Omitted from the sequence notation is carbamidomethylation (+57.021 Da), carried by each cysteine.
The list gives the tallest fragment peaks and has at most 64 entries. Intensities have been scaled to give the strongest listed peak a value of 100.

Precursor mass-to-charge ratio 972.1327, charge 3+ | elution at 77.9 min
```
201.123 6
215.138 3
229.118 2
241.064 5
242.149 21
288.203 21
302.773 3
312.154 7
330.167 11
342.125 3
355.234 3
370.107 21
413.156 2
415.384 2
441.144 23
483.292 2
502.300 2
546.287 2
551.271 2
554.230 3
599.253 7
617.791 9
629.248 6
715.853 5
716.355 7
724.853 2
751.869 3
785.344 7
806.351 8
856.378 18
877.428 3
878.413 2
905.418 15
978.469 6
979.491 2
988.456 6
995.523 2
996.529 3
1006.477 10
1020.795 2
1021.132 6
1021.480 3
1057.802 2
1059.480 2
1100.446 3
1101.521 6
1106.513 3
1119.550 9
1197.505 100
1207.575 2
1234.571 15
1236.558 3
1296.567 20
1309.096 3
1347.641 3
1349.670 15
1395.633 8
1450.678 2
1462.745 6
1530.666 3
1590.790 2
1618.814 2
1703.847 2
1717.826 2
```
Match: TTHDFGFVTLDITAVVPEDAGVYMCR - 0.99
Modifications: only the fixed ones | Formula: C129H196N32O41S2 | Error: +2.9 ppm | Share of listed intensity explained: 62% | Backbone bonds with an ion: 14 of 25 | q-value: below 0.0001 | From protein: Titin (sls, Q9I7U4) | Order not shown by the fragments: T1-F7, E18-D19, G21-V22, Y23-R26
Ion assignments:
ion	m/z
int. VT	201.123
int. TL	215.138
int. LD	229.118
int. TLD-H2O	312.154
int. TLD	330.167
b10-H2O++	551.271
y10++	599.253
b11++	617.791
y4	629.248
b13-H2O++	715.853
b13-H2O++ isotope	716.355
b13++	724.853
y6	785.344
b7	806.351
y7	856.378
b8	905.418
a9	978.469
b9-H2O	988.456
b9	1006.477
y9	1100.446
b10-H2O	1101.521
b10	1119.550
y10	1197.505
b11	1234.571
y11	1296.567
b12	1347.641
y12	1395.633
b15	1618.814

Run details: The origin of the sample is Drosophila melanogaster. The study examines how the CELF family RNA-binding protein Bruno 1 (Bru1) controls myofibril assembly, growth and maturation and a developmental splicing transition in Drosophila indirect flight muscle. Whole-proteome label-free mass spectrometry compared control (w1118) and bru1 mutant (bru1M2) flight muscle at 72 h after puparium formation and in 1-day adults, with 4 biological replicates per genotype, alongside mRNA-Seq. Recorded for this sample: material: flight muscle. Proteins were subjected to digestion with trypsin. Acquisition: HCD on Q Exactive HF.